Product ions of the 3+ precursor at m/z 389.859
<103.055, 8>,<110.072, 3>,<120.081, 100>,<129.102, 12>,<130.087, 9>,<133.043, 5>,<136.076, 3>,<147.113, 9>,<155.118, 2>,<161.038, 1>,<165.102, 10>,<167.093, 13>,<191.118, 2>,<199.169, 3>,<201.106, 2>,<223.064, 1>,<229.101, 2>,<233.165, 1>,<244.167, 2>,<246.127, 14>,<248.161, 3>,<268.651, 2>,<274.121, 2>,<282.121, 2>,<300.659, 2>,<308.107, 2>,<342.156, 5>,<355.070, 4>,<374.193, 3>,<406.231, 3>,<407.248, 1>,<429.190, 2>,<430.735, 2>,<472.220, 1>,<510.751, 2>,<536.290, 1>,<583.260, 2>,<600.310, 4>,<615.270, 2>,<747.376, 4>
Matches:
1) FC(+57.02)LFH(+57.02)SATK	90%
Theoretical neutral mass: 1166.5543 Da | Explained intensity: 76% | Order not shown by the fragments: S6-A7
Assignments:
<103.055, 8> "?",<110.072, 3> "Imm-H",<120.081, 100> "Imm-F",<129.102, 12> "y1-H2O",<130.087, 9> "y1-NH3",<133.043, 5> "Imm-C(cam)",<136.076, 3> "?",<147.113, 9> "y1",<155.118, 2> "?",<161.038, 1> "?",<165.102, 10> "?",<167.093, 13> "?",<191.118, 2> "?",<199.169, 3> "?",<201.106, 2> "?",<223.064, 1> "?",<229.101, 2> "?",<233.165, 1> "?",<244.167, 2> "?",<246.127, 14> "int. C(+57.02)L-CO",<248.161, 3> "y2",<268.651, 2> "?",<274.121, 2> "int. C(+57.02)L",<282.121, 2> "int. H(+57.02)S",<300.659, 2> "y5++",<308.107, 2> "b2",<342.156, 5> "int. FH(+57.02)",<355.070, 4> "?",<374.193, 3> "y6++",<406.231, 3> "y4",<407.248, 1> "?",<429.190, 2> "int. FH(+57.02)S",<430.735, 2> "y7++",<472.220, 1> "?",<510.751, 2> "y8++",<536.290, 1> "?",<583.260, 2> "?",<600.310, 4> "y5",<615.270, 2> "int. C(+57.02)LFH(+57.02)",<747.376, 4> "y6"

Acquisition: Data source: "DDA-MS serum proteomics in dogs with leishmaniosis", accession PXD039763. Sample origin: Canis lupus familiaris. Sample details: material: serum; extract: SCX elution 100 mM NH4HCO3. Enzyme: trypsin. Source instrument: Q Exactive.